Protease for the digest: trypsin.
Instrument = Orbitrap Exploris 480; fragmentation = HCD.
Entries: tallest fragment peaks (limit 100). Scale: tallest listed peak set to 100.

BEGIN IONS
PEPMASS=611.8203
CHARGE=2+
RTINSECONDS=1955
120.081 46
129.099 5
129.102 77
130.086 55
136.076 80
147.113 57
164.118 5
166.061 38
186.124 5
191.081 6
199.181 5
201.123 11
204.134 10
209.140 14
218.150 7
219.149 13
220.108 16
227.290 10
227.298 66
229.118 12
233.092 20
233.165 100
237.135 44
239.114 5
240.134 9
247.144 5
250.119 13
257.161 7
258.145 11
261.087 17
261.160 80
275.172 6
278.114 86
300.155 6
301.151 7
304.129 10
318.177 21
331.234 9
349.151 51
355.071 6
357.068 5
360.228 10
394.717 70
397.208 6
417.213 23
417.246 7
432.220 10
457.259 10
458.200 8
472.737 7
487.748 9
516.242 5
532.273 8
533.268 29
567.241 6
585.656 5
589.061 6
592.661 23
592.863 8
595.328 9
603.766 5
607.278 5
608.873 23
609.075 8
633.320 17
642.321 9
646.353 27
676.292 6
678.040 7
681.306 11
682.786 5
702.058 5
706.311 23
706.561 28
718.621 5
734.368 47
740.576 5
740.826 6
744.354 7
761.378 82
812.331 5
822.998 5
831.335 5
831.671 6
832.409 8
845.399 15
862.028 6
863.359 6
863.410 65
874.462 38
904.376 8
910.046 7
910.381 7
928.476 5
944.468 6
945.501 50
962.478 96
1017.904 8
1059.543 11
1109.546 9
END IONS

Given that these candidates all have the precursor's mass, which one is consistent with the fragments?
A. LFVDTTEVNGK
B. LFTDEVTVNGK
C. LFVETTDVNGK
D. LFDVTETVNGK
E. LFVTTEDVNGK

Choice C (LFVETTDVNGK). Matched fragment ions of the b and y series: 9 for A, 7 for B, 12 for C, 7 for D and 10 for E.

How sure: very strong, 99%
Peak annotations:
- 120.081: immonium F
- 129.102: y(1)-H2O
- 130.086: y(1)-NH3
- 147.113: y(1)
- 186.124: y(2)-H2O
- 204.134: y(2)
- 233.165: a(2)
- 261.160: b(2)
- 301.151: y(3)-NH3
- 318.177: y(3)
- 360.228: b(3)
- 417.246: y(4)
- 472.737: y(9)-H2O++
- 532.273: y(5)
- 633.320: y(6)
- 734.368: y(7)
- 845.399: y(8)-H2O
- 863.410: y(8)
- 944.468: y(9)-H2O
- 962.478: y(9)
- 1109.546: y(10)